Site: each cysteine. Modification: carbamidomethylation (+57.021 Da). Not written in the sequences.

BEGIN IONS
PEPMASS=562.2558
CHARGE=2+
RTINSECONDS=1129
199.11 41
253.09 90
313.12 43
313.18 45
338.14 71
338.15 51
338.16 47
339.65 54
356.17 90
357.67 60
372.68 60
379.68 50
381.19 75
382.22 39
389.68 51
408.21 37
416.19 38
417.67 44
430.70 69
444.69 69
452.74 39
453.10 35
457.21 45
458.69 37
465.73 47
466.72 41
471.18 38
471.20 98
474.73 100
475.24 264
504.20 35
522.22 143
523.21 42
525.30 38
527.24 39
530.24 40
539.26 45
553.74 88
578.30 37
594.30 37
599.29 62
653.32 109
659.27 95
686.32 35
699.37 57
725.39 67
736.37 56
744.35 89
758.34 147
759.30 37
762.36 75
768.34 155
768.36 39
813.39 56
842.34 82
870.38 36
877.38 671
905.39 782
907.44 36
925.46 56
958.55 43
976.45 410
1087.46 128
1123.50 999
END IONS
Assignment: AFHDKYDVE, probability 99%
PTMs: none | Calculated monoisotopic mass: 1122.4982 Da | Precursor error: -1.0 ppm | Explained intensity: 60% | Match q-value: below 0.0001 | Source protein: 3-methylmercaptopropionyl-CoA ligase (CCNA_00970, A0A0H3C895) | Location: 321-329 | Protein's organism: Caulobacter vibrioides | Precursor neutral mass: 1122.497 Da | Order not shown by the fragments: A1-F2
Ions assigned: {"338.16": "b(3)-H2O", "356.17": "b(3)", "372.68": "b(6)-H2O^2", "381.19": "internal HDK", "444.69": "y(7)-NH3^2", "471.20": "b(4)", "522.22": "internal DKYD", "553.74": "prec-NH3^2", "599.29": "b(5)", "653.32": "y(5)", "744.35": "b(6)-H2O", "762.36": "b(6)", "768.34": "y(6)", "877.38": "b(7)", "905.39": "y(7)", "976.45": "b(8)", "1123.50": "prec"}

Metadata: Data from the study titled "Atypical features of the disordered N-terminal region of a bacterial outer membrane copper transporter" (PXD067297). The sample was taken from Caulobacter vibrioides NA1000. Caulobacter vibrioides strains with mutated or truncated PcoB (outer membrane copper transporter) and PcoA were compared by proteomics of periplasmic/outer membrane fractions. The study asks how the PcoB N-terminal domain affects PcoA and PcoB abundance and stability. Digestion was done with trypsin. The instrument in this experiment was timsTOF Pro.